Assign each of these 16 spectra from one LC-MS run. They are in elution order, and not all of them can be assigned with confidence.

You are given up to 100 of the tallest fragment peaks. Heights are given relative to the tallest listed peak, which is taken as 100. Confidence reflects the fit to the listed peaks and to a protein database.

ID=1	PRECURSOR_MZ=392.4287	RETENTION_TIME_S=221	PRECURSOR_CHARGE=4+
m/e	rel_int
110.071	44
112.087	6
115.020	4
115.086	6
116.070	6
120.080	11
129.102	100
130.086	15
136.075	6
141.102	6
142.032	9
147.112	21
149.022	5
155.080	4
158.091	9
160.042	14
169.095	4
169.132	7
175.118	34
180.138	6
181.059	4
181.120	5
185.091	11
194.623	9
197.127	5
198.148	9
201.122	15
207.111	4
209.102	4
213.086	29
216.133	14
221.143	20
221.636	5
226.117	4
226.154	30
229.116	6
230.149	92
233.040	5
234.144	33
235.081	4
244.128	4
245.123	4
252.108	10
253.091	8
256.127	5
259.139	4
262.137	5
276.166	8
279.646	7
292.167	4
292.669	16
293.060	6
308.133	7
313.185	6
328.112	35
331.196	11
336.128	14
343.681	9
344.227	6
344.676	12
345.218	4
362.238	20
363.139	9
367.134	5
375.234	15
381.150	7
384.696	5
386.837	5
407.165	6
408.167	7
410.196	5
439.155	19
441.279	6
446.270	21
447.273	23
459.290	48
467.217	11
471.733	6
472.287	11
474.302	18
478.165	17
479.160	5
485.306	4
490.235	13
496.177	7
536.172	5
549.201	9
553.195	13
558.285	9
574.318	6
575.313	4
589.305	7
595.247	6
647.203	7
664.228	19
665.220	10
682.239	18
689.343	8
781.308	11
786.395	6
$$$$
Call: VENHDADPDDPKSK
Certainty: very high, 99%
Modified residues: none
Calculated monoisotopic mass: 1565.6958 Da
Explained intensity: 46%
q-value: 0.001
Peak identities:
| m/z | ion |
|---|---|
| 110.071 | imm(H) |
| 129.102 | y1-H2O |
| 130.086 | y1-NH3 |
| 147.112 | y1 |
| 201.122 | a2 |
| 216.133 | y2-H2O |
| 221.143 | y4-H2O++ |
| 221.636 | y4-NH3++ |
| 229.116 | b2 |
| 230.149 | y4++ |
| 234.144 | y2 |
| 313.185 | internal-PKS |
| 328.112 | internal-DPD |
| 344.227 | y3-H2O |
| 362.238 | y3 |
| 363.139 | internal-ENH-H2O |
| 367.134 | internal-NHD |
| 381.150 | internal-ENH |
| 384.696 | y7-H2O++ |
| 439.155 | internal-HDAD |
| 441.279 | y4-H2O |
| 459.290 | y4 |
| 496.177 | internal-ENHD |
| 574.318 | y5 |
| 595.247 | b5 |
| 689.343 | y6 |
| 781.308 | b7 |
| 786.395 | y7 |

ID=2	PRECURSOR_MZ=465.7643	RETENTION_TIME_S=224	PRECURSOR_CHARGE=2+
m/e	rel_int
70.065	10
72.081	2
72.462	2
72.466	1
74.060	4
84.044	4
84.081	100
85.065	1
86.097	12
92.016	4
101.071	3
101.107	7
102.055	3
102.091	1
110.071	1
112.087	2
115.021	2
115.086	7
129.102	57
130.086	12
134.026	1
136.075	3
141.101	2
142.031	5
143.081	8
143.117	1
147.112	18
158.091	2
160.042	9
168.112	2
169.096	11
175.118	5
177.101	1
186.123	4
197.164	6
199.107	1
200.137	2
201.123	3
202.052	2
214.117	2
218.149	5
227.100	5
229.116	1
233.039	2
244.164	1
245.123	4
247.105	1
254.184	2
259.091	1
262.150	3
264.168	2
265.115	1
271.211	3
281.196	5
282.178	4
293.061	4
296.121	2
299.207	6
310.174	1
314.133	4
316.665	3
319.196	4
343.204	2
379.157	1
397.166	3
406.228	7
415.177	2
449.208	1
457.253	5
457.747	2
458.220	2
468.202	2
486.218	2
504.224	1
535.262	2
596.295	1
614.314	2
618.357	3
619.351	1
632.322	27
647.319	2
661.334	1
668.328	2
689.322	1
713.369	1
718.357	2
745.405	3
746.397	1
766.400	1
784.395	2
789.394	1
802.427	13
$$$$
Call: KGLPESTAK
Certainty: very high, 99%
Modified residues: none
Calculated monoisotopic mass: 929.5182 Da
Explained intensity: 71%
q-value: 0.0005
Peak identities:
| m/z | ion |
|---|---|
| 70.065 | imm(P) |
| 74.060 | imm(T) |
| 84.044 | imm(E-H2O) |
| 84.081 | imm(K-NH3) |
| 86.097 | imm(L/I) |
| 101.107 | a1 |
| 102.055 | imm(E) |
| 129.102 | y1-H2O |
| 130.086 | y1-NH3 |
| 147.112 | y1 |
| 168.112 | b2-H2O |
| 169.096 | b2-NH3 |
| 186.123 | b2 |
| 200.137 | y2-H2O |
| 201.123 | y2-NH3 |
| 218.149 | y2 |
| 271.211 | a3 |
| 281.196 | b3-H2O |
| 282.178 | b3-NH3 |
| 296.121 | internal-PES-H2O |
| 299.207 | b3 |
| 314.133 | internal-PES |
| 316.665 | y6++ |
| 319.196 | y3 |
| 406.228 | y4 |
| 415.177 | internal-PEST |
| 457.253 | precursor-NH3++ |
| 486.218 | internal-PESTA |
| 614.314 | y6-H2O |
| 632.322 | y6 |
| 745.405 | y7 |
| 766.400 | b8-H2O |
| 802.427 | y8 |

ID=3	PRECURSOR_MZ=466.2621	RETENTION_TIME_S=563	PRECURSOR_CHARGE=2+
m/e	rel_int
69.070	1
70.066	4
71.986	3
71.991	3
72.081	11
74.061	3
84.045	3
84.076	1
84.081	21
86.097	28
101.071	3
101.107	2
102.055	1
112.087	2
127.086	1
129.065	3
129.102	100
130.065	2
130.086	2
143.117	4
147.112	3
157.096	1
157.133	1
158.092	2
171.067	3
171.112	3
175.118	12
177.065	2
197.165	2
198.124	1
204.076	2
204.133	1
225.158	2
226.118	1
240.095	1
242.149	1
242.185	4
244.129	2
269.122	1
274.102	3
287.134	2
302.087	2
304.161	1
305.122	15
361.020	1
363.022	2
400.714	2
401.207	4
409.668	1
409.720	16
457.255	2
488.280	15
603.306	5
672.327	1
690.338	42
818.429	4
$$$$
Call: IKSDALER
Certainty: very high, 99%
Modified residues: none
Calculated monoisotopic mass: 930.5134 Da
Explained intensity: 48%
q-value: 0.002
Peak identities:
| m/z | ion |
|---|---|
| 84.045 | imm(E-H2O) |
| 84.081 | imm(K-NH3) |
| 86.097 | imm(L/I) |
| 101.107 | imm(K) |
| 102.055 | imm(E) |
| 112.087 | imm(R-NH3) |
| 158.092 | y1-NH3 |
| 175.118 | y1 |
| 225.158 | b2-NH3 |
| 242.185 | b2 |
| 274.102 | internal-SDA |
| 287.134 | y2-NH3 |
| 304.161 | y2 |
| 400.714 | y7-H2O++ |
| 401.207 | y7-NH3++ |
| 409.720 | y7++ |
| 457.255 | precursor-H2O++ |
| 488.280 | y4 |
| 603.306 | y5 |
| 672.327 | y6-H2O |
| 690.338 | y6 |
| 818.429 | y7 |

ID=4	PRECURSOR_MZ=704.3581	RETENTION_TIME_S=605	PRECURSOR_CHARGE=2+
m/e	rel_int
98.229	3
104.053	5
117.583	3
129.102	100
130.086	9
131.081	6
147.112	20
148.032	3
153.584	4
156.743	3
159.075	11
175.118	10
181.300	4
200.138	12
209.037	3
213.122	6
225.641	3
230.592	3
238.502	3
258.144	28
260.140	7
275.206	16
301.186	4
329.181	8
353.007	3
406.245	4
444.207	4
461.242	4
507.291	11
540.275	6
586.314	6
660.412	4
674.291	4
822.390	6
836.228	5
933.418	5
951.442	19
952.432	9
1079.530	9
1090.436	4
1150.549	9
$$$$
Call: TGVAKEEADTMKK
Certainty: very high, 99%
Modified residues: none
Calculated monoisotopic mass: 1406.7075 Da
Explained intensity: 77%
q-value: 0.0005
Peak identities:
| m/z | ion |
|---|---|
| 104.053 | imm(M) |
| 129.102 | y1-H2O |
| 130.086 | y1-NH3 |
| 131.081 | a2 |
| 147.112 | y1 |
| 159.075 | b2 |
| 200.138 | internal-AK |
| 258.144 | b3 |
| 260.140 | internal-MK |
| 275.206 | y2 |
| 301.186 | a4 |
| 329.181 | b4 |
| 406.245 | y3 |
| 507.291 | y4 |
| 540.275 | y9++ |
| 586.314 | b6 |
| 822.390 | y7 |
| 933.418 | y8-H2O |
| 951.442 | y8 |
| 1079.530 | y9 |
| 1150.549 | y10 |

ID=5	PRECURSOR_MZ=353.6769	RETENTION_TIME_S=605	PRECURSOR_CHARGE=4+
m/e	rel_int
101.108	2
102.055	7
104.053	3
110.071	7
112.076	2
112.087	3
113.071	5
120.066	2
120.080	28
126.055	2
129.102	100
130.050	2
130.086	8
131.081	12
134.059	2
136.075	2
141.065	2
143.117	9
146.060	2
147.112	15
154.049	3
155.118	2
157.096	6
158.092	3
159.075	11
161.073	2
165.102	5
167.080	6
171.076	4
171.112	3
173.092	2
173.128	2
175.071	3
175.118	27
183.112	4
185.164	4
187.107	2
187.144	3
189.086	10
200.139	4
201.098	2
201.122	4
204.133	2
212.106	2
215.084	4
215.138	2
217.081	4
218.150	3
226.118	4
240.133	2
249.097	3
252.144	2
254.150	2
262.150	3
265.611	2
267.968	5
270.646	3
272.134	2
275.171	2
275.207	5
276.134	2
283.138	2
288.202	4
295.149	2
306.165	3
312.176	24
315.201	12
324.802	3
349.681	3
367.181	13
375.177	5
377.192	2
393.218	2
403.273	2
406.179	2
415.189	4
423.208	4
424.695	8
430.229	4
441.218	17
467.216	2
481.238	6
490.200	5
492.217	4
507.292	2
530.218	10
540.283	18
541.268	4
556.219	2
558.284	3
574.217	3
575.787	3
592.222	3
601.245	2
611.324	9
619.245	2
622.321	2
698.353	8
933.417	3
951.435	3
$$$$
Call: LDKGNDASAVEHR
Certainty: very high, 99%
Modified residues: none
Calculated monoisotopic mass: 1410.6852 Da
Explained intensity: 25%
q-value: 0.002
Peak identities:
| m/z | ion |
|---|---|
| 101.108 | imm(K) |
| 102.055 | imm(E) |
| 110.071 | imm(H) |
| 112.087 | imm(R-NH3) |
| 158.092 | y1-NH3 |
| 175.118 | y1 |
| 201.122 | a2 |
| 212.106 | y3-H2O++ |
| 270.646 | y4++ |
| 295.149 | y2-NH3 |
| 306.165 | y5++ |
| 312.176 | y2 |
| 349.681 | y6++ |
| 415.189 | internal-DKGN |
| 423.208 | y3-H2O |
| 441.218 | y3 |
| 540.283 | y4 |
| 611.324 | y5 |
| 698.353 | y6 |

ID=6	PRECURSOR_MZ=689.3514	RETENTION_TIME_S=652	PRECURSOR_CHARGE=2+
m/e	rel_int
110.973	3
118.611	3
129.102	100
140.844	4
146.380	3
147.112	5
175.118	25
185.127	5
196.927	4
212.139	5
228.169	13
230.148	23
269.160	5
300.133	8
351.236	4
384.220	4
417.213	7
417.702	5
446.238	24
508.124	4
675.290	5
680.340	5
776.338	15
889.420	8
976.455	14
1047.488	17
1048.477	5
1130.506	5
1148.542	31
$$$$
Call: TKTASLTEEGNAR
Certainty: very high, 99%
Modified residues: none
Calculated monoisotopic mass: 1376.6896 Da
Explained intensity: 46%
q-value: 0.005
Peak identities:
| m/z | ion |
|---|---|
| 175.118 | y1 |
| 212.139 | b2-H2O |
| 230.148 | b2 |
| 384.220 | b4-H2O |
| 417.213 | y4 |
| 675.290 | y6 |
| 680.340 | precursor-H2O++ |
| 776.338 | y7 |
| 889.420 | y8 |
| 976.455 | y9 |
| 1047.488 | y10 |
| 1130.506 | y11-H2O |
| 1148.542 | y11 |

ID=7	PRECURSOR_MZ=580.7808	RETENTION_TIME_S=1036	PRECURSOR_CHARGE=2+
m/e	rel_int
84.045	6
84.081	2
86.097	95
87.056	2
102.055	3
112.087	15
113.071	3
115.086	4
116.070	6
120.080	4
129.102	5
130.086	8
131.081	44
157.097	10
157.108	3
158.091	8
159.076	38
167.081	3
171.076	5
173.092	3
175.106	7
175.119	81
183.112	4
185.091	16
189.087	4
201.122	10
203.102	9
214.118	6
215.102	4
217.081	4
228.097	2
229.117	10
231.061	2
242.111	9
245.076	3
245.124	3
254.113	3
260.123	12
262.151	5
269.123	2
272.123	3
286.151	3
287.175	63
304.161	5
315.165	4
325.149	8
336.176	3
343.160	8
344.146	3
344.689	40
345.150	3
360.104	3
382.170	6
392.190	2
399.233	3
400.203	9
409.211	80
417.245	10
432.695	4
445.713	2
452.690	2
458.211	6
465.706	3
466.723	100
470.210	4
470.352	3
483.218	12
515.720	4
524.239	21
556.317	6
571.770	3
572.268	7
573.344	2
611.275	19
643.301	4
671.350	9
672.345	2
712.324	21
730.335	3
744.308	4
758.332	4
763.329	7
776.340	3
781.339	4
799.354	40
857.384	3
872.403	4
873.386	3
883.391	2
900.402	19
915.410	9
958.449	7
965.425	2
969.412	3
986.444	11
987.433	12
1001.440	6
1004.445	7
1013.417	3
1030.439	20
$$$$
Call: IDDEDRIER
Certainty: very high, 99%
Modified residues: none
Calculated monoisotopic mass: 1159.5469 Da
Explained intensity: 60%
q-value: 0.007
Peak identities:
| m/z | ion |
|---|---|
| 84.045 | imm(E-H2O) |
| 86.097 | imm(L/I) |
| 102.055 | imm(E) |
| 112.087 | imm(R-NH3) |
| 157.108 | y1-H2O |
| 158.091 | y1-NH3 |
| 175.119 | y1 |
| 201.122 | a2 |
| 217.081 | internal-DE-CO |
| 229.117 | b2 |
| 231.061 | internal-DD |
| 245.076 | internal-DE |
| 286.151 | y2-H2O |
| 287.175 | y4++ |
| 304.161 | y2 |
| 336.176 | y5-NH3++ |
| 344.146 | b3 |
| 344.689 | y5++ |
| 360.104 | internal-DDE |
| 399.233 | y3-H2O |
| 400.203 | y6-H2O++ |
| 409.211 | y6++ |
| 417.245 | y3 |
| 458.211 | y7-NH3++ |
| 466.723 | y7++ |
| 515.720 | y8-NH3++ |
| 524.239 | y8++ |
| 556.317 | y4-NH3 |
| 571.770 | precursor-H2O++ |
| 572.268 | precursor-NH3++ |
| 573.344 | y4 |
| 671.350 | y5-NH3 |
| 744.308 | b6 |
| 857.384 | b7 |
| 915.410 | y7-NH3 |
| 958.449 | a8 |
| 969.412 | b8-NH3 |
| 986.444 | b8 |
| 1030.439 | y8-NH3 |
Further peaks fit a co-eluting peptide: SATTSTSDFSR (2+), giving b2 159.076, b3 260.123, y2 262.151, y5 611.275, y6 712.324, y7 799.354, y8 900.402

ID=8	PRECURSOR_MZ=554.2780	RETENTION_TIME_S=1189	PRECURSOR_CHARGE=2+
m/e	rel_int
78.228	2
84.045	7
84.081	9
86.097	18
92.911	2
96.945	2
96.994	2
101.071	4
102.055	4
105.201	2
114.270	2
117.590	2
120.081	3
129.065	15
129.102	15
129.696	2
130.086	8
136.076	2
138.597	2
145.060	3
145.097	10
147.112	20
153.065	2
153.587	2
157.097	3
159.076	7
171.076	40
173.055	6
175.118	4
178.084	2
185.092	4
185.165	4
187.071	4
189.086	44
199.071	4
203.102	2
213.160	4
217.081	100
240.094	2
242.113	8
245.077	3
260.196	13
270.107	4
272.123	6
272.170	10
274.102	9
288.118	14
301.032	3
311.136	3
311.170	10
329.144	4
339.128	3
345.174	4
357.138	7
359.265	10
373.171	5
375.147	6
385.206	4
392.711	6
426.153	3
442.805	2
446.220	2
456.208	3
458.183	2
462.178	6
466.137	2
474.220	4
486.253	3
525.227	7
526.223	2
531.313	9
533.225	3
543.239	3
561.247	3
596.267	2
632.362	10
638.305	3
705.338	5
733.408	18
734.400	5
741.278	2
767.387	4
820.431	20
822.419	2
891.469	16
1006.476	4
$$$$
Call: TDASTTGDVIK
Certainty: very high, 99%
Modified residues: none
Calculated monoisotopic mass: 1106.5455 Da
Explained intensity: 62%
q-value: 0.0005
Peak identities:
| m/z | ion |
|---|---|
| 84.081 | imm(K-NH3) |
| 86.097 | imm(L/I) |
| 129.102 | y1-H2O |
| 130.086 | y1-NH3 |
| 145.060 | internal-GD-CO |
| 147.112 | y1 |
| 159.076 | internal-AS |
| 173.055 | internal-GD |
| 185.092 | internal-TT-H2O |
| 185.165 | internal-VI-CO |
| 187.071 | internal-DA |
| 189.086 | a2 |
| 199.071 | b2-H2O |
| 203.102 | internal-TT |
| 213.160 | internal-VI |
| 217.081 | b2 |
| 260.196 | y2 |
| 270.107 | b3-H2O |
| 272.123 | internal-GDV |
| 274.102 | internal-DAS |
| 288.118 | b3 |
| 357.138 | b4-H2O |
| 359.265 | y3 |
| 373.171 | internal-TGDV |
| 375.147 | b4 |
| 385.206 | internal-GDVI |
| 458.183 | b5-H2O |
| 531.313 | y5 |
| 632.362 | y6 |
| 733.408 | y7 |
| 820.431 | y8 |
| 891.469 | y9 |

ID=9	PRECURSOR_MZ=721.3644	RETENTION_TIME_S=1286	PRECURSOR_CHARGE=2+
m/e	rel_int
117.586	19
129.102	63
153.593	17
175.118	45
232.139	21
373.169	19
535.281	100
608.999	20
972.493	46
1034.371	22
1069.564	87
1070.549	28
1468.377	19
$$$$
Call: KDEPPTTQIAEGR
Certainty: high, 90%
Modified residues: none
Calculated monoisotopic mass: 1440.7209 Da
Explained intensity: 63%
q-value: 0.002
Peak identities:
| m/z | ion |
|---|---|
| 175.118 | y1 |
| 232.139 | y2 |
| 373.169 | b3 |
| 535.281 | y10++ |
| 972.493 | y9 |
| 1069.564 | y10 |

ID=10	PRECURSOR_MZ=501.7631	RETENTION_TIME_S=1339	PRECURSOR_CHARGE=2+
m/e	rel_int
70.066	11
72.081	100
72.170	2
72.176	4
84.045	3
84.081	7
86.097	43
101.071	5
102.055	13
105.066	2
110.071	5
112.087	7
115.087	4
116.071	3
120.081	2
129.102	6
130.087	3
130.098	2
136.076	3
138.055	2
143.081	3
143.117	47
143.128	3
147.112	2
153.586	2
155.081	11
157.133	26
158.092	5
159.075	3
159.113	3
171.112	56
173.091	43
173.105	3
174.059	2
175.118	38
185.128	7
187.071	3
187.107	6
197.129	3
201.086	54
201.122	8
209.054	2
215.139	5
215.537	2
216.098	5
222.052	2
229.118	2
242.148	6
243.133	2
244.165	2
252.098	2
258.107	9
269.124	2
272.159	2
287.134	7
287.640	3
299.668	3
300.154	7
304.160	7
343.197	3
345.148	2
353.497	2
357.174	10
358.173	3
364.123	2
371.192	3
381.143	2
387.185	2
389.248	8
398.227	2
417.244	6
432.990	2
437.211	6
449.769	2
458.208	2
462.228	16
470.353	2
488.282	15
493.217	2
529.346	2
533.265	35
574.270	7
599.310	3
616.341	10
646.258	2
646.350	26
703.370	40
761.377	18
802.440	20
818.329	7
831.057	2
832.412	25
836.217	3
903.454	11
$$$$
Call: VAADIASAER
Certainty: very high, 99%
Modified residues: none
Calculated monoisotopic mass: 1001.5142 Da
Explained intensity: 59%
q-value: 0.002
Peak identities:
| m/z | ion |
|---|---|
| 72.081 | imm(V) |
| 84.045 | imm(E-H2O) |
| 86.097 | imm(L/I) |
| 102.055 | imm(E) |
| 112.087 | imm(R-NH3) |
| 115.087 | internal-AA-CO |
| 143.081 | internal-AA |
| 143.117 | a2 |
| 157.133 | internal-IA-CO |
| 158.092 | y1-NH3 |
| 159.075 | internal-AS |
| 171.112 | b2 |
| 175.118 | y1 |
| 185.128 | internal-IA |
| 187.071 | internal-AD |
| 201.122 | internal-DI-CO |
| 229.118 | internal-DI |
| 242.148 | b3 |
| 258.107 | internal-AAD |
| 272.159 | internal-IAS |
| 287.134 | y2-NH3 |
| 304.160 | y2 |
| 343.197 | internal-IASA |
| 357.174 | b4 |
| 358.173 | y3-NH3 |
| 371.192 | internal-AADI |
| 462.228 | y4 |
| 533.265 | y5 |
| 646.350 | y6 |
| 761.377 | y7 |
| 832.412 | y8 |
| 903.454 | y9 |
Further peaks fit a co-eluting peptide: AEVSQALER (2+), giving b2 201.086, b3 300.154, b4 387.185, y3 417.244, y4 488.282, y5 616.341, y6 703.370, y7 802.440

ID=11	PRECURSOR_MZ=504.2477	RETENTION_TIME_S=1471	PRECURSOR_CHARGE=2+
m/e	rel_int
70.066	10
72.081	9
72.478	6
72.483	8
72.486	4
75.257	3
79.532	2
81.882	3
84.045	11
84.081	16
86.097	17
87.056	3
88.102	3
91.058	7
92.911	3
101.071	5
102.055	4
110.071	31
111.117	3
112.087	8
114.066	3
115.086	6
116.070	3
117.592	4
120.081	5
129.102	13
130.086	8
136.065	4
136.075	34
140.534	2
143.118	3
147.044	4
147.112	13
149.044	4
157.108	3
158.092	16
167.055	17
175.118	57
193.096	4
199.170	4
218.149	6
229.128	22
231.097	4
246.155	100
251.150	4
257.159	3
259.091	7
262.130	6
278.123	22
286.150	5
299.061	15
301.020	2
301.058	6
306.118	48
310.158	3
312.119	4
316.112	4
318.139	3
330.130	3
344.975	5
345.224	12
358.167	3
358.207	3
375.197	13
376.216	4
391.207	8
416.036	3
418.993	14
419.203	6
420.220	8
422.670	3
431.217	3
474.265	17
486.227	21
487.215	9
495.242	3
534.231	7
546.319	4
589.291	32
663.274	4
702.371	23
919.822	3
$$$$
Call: (pyro)-QGHLDEAVR
Certainty: very high, 99%
Modified residues: cyclisation to pyroglutamate on the N-terminus
Calculated monoisotopic mass: 1006.4832 Da
Explained intensity: 43%
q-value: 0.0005
Peak identities:
| m/z | ion |
|---|---|
| 72.081 | imm(V) |
| 84.045 | a1 |
| 86.097 | imm(L/I) |
| 101.071 | imm(Q) |
| 102.055 | imm(E) |
| 110.071 | imm(H) |
| 112.087 | imm(R-NH3) |
| 157.108 | y1-H2O |
| 158.092 | y1-NH3 |
| 175.118 | y1 |
| 251.150 | internal-HL |
| 257.159 | y2-NH3 |
| 278.123 | a3 |
| 306.118 | b3 |
| 316.112 | internal-DEA |
| 345.224 | y3 |
| 391.207 | a4 |
| 419.203 | b4 |
| 420.220 | y7++ |
| 474.265 | y4 |
| 495.242 | precursor-H2O++ |
| 534.231 | b5 |
| 589.291 | y5 |
| 663.274 | b6 |
| 702.371 | y6 |

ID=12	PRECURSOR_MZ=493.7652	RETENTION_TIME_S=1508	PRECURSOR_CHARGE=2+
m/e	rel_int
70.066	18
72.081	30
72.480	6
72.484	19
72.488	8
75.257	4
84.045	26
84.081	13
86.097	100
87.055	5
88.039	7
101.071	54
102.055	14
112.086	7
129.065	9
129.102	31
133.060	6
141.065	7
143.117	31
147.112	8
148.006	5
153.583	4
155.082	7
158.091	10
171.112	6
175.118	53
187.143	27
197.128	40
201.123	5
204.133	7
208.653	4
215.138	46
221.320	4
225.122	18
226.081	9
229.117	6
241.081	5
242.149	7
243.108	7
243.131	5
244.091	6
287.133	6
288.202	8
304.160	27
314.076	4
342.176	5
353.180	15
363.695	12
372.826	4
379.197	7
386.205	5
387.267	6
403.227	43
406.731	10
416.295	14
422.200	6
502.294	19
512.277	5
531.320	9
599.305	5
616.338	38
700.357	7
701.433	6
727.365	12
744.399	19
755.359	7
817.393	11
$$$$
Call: ELQNVVER
Certainty: very high, 99%
Modified residues: none
Calculated monoisotopic mass: 985.5193 Da
Explained intensity: 60%
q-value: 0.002
Peak identities:
| m/z | ion |
|---|---|
| 72.081 | imm(V) |
| 84.045 | imm(E-H2O) |
| 86.097 | imm(L/I) |
| 87.055 | imm(N) |
| 101.071 | imm(Q) |
| 102.055 | a1 |
| 112.086 | imm(R-NH3) |
| 158.091 | y1-NH3 |
| 175.118 | y1 |
| 201.123 | internal-VE-CO |
| 215.138 | a2 |
| 225.122 | b2-H2O |
| 229.117 | internal-VE |
| 242.149 | internal-LQ |
| 243.108 | internal-QN |
| 243.131 | b2 |
| 287.133 | y2-NH3 |
| 304.160 | y2 |
| 342.176 | internal-QNV |
| 353.180 | b3-H2O |
| 363.695 | y6-H2O++ |
| 386.205 | y3-NH3 |
| 403.227 | y3 |
| 502.294 | y4 |
| 599.305 | y5-NH3 |
| 616.338 | y5 |
| 727.365 | y6-NH3 |
| 744.399 | y6 |

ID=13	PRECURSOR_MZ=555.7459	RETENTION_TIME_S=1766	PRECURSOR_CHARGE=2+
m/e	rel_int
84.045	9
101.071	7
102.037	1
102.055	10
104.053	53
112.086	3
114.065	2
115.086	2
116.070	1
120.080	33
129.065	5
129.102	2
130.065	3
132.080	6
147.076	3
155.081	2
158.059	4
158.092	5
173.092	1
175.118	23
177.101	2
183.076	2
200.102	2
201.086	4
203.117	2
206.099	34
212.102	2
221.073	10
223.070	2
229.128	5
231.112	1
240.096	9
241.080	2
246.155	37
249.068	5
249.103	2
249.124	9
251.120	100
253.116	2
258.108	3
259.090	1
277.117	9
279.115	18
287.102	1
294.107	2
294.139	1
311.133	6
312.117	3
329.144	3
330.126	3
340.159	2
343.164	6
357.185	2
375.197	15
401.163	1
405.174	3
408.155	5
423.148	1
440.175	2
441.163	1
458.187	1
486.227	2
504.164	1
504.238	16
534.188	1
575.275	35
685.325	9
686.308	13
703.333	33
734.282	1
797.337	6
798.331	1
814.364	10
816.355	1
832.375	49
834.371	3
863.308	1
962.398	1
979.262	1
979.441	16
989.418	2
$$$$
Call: MFEQAEEAR
Certainty: very high, 99%
Modified residues: none
Calculated monoisotopic mass: 1109.4812 Da
Explained intensity: 83%
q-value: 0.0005
Peak identities:
| m/z | ion |
|---|---|
| 84.045 | imm(E-H2O) |
| 101.071 | imm(Q) |
| 102.055 | imm(E) |
| 104.053 | imm(M) |
| 112.086 | imm(R-NH3) |
| 120.080 | imm(F) |
| 158.092 | y1-NH3 |
| 173.092 | internal-AE-CO |
| 175.118 | y1 |
| 183.076 | internal-AE-H2O |
| 200.102 | internal-QA |
| 201.086 | internal-AE |
| 229.128 | y2-NH3 |
| 240.096 | internal-EQ-H2O |
| 241.080 | internal-EE-H2O |
| 246.155 | y2 |
| 249.124 | internal-FE-CO |
| 251.120 | a2 |
| 258.108 | internal-EQ |
| 259.090 | internal-EE |
| 277.117 | internal-FE |
| 279.115 | b2 |
| 311.133 | internal-EQA-H2O |
| 312.117 | internal-AEE-H2O |
| 329.144 | internal-EQA |
| 330.126 | internal-AEE |
| 343.164 | y6-H2O++ |
| 357.185 | y3-H2O |
| 375.197 | y3 |
| 401.163 | internal-AEEA |
| 405.174 | internal-FEQ |
| 408.155 | b3 |
| 458.187 | internal-EQAE |
| 486.227 | y4-H2O |
| 504.238 | y4 |
| 575.275 | y5 |
| 685.325 | y6-H2O |
| 686.308 | y6-NH3 |
| 703.333 | y6 |
| 814.364 | y7-H2O |
| 832.375 | y7 |
| 979.441 | y8 |

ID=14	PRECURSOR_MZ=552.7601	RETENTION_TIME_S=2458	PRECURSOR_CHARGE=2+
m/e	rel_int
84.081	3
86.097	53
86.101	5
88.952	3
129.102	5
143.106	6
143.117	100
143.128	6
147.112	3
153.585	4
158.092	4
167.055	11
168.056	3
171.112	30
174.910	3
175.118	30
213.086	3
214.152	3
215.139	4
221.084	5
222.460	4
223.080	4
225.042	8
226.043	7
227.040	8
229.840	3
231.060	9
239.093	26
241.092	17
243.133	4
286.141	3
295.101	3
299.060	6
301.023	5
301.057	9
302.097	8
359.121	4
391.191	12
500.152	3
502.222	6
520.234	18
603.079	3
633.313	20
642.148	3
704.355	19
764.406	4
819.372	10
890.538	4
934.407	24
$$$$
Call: GLDDALETDR
Certainty: very high, 99%
Modified residues: none
Calculated monoisotopic mass: 1103.5095 Da
Explained intensity: 66%
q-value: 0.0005
Peak identities:
| m/z | ion |
|---|---|
| 86.097 | imm(L/I) |
| 143.117 | a2 |
| 158.092 | y1-NH3 |
| 171.112 | b2 |
| 175.118 | y1 |
| 215.139 | internal-LE-CO |
| 231.060 | internal-DD |
| 243.133 | internal-LE |
| 286.141 | b3 |
| 302.097 | internal-DDA |
| 391.191 | y3 |
| 502.222 | y4-H2O |
| 520.234 | y4 |
| 633.313 | y5 |
| 704.355 | y6 |
| 819.372 | y7 |
| 934.407 | y8 |

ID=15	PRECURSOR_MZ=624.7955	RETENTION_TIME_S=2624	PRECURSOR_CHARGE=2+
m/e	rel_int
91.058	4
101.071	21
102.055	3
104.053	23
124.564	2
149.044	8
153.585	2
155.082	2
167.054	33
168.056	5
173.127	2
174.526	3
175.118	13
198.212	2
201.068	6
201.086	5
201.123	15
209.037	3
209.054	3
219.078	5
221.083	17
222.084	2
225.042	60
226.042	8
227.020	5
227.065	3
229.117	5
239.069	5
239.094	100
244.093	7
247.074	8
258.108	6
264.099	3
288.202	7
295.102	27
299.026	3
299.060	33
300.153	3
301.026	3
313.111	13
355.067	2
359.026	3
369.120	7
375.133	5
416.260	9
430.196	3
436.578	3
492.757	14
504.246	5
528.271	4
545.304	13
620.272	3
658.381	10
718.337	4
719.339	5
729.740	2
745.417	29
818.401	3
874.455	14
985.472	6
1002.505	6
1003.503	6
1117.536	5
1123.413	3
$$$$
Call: MDQESLEQIR
Certainty: very high, 99%
Modified residues: none
Calculated monoisotopic mass: 1247.5816 Da
Explained intensity: 30%
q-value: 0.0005
Peak identities:
| m/z | ion |
|---|---|
| 101.071 | imm(Q) |
| 102.055 | imm(E) |
| 104.053 | imm(M) |
| 175.118 | y1 |
| 219.078 | a2 |
| 247.074 | b2 |
| 288.202 | y2 |
| 375.133 | b3 |
| 416.260 | y3 |
| 492.757 | y8-H2O++ |
| 528.271 | y4-NH3 |
| 545.304 | y4 |
| 658.381 | y5 |
| 745.417 | y6 |
| 874.455 | y7 |
| 1002.505 | y8 |
| 1003.503 | y8 iso1 |
| 1117.536 | y9 |

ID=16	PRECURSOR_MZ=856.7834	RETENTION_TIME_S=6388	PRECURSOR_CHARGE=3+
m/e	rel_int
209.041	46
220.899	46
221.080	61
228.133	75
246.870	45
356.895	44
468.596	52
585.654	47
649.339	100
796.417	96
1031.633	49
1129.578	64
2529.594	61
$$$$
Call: LNLIGVDIGGATTDVFSVFGGVFNR
Certainty: low, 60%
Lower-ranked matches: anything else - low, 40%
Peak identities:
| m/z | ion |
|---|---|
| 228.133 | b2 |
| 649.339 | y6 |
| 796.417 | y7 |
| 1129.578 | y10 |

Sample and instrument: organism=Nitrospira moscoviensis. Recorded for this sample: run type: fraction series; strain: M-1; genome: NZ_CP011801.1; material: cells; medium: NOB mineral salts medium with nitrite; setting: membrane bioreactor, steady state; extract: soluble protein fraction, high pH reversed-phase fractionated; fraction: high pH fraction 1. The digestion used trypsin. Instrument: Q Exactive.